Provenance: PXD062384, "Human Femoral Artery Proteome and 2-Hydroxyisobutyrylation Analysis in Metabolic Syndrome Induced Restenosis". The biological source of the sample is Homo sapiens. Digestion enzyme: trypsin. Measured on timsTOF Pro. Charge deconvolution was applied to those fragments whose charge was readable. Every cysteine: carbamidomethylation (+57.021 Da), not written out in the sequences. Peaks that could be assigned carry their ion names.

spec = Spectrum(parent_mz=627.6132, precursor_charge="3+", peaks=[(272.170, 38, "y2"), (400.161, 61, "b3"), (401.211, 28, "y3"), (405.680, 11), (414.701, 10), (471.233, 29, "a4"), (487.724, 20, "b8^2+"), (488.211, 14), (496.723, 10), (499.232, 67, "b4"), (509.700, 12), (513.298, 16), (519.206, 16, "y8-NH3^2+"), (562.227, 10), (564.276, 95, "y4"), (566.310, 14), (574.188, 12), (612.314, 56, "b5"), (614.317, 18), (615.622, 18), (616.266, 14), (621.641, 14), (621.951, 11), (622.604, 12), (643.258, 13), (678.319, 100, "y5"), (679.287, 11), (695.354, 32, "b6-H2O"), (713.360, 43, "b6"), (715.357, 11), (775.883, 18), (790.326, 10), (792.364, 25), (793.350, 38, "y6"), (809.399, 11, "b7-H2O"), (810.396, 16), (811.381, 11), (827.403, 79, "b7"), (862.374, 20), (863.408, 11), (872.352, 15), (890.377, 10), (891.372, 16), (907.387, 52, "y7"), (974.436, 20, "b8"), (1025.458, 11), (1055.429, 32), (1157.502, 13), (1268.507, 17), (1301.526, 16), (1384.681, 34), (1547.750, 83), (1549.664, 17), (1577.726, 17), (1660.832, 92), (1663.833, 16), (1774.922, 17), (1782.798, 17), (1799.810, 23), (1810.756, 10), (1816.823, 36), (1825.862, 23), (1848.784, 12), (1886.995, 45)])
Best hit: FDHVITNM[+15.9949]NN[+0.9840]NYEPR (fair, 80%); FDHVITNM[+15.9949]N[+0.9840]NNYEPR (speculative, 20%)
Same sequence; the site is what is uncertain.
Protein: Complement C1q subcomponent subunit B (C1QB, P02746)